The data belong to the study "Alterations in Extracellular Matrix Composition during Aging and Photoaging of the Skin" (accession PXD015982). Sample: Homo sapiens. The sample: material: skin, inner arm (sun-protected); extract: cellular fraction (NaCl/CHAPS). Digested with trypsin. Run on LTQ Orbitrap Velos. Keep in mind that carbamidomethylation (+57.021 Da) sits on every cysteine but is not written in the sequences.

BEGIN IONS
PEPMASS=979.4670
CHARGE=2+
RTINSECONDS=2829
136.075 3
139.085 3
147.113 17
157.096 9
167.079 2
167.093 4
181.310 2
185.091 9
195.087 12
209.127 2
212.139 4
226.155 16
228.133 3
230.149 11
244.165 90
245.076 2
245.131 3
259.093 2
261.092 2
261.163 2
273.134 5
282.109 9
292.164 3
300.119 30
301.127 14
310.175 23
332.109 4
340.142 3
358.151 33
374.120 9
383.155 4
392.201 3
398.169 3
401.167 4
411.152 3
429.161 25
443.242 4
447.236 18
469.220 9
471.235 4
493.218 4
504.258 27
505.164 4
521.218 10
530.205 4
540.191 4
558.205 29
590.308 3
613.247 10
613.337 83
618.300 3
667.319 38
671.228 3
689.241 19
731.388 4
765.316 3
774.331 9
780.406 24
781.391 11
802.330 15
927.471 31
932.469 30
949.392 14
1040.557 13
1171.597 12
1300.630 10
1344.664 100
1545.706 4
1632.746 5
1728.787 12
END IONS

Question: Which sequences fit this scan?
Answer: TKPSDEEMLFIYGHYK
Match confidence: confident, 99%
Could also be: none

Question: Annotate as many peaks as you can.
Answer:
* 136.075 = immonium Y
* 147.113 = y1+
* 212.139 = b2-H2O+
* 230.149 = b2+
* 282.109 = internal PSD-H2O
* 292.164 = y2-H2O+
* 300.119 = internal PSD
* 310.175 = y2+
* 332.109 = internal SDE
* 358.151 = internal YGH
* 374.120 = internal DEE
* 392.201 = internal MLF
* 429.161 = internal PSDE
* 447.236 = y3+
* 471.235 = internal IYGH
* 504.258 = y4+
* 521.218 = internal YGHY
* 558.205 = internal PSDEE
* 667.319 = y5+
* 689.241 = internal PSDEEM
* 780.406 = y6+
* 927.471 = y7+
* 1040.557 = y8+
* 1171.597 = y9+
* 1300.630 = y10+
* 1728.787 = y14+